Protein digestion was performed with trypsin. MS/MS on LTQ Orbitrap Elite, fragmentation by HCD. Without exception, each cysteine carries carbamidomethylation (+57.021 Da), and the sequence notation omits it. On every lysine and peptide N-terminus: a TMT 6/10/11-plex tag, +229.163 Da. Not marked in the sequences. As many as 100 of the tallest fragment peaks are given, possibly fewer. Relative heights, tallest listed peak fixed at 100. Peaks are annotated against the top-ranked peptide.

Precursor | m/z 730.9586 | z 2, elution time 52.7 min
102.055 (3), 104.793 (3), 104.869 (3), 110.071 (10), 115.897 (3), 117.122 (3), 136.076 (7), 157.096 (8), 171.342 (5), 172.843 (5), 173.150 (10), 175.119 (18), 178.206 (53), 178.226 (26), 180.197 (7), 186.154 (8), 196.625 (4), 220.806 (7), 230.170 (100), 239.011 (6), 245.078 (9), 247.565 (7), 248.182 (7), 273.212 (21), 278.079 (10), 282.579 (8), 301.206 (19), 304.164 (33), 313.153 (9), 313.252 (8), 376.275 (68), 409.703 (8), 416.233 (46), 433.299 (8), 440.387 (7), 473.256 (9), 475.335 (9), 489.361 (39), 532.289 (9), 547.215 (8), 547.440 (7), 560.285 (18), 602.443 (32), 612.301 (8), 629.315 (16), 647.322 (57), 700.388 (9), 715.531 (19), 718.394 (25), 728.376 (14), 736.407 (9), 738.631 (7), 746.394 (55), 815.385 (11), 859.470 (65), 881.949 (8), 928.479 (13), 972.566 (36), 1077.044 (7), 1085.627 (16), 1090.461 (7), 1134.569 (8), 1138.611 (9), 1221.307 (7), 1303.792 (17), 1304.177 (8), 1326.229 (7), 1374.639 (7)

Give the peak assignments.
y1 +K at 376.275, y2 +I at 489.361, y3 +I at 602.443, y4 +L at 715.531, b1 +A at 301.206, b2 +D at 416.233, b3 +G at 473.256, b4 +S at 560.285, b5 +S at 647.322, b6 +V at 746.394, b7 +L at 859.470, b8 +I at 972.566, b9 +I at 1085.627, b5-H2O at 629.315, b6-H2O at 728.376, a1 at 273.212, a4 at 532.289, a6 at 718.394, whole tag at 230.170

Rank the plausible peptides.
ADGSSVLIIK
Estimated confidence: firm, 99%

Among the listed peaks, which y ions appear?
y1, y2, y3 and y4.

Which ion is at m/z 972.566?
The peak at m/z 972.566 is b8: the first 8 residues (ADGSSVLI), charge 1+.

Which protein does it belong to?
Titin (Ttn, A2ASS6), residues 20739 to 20748.

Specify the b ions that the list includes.
b1, b2, b3, b4, b5, b6, b7, b8 and b9.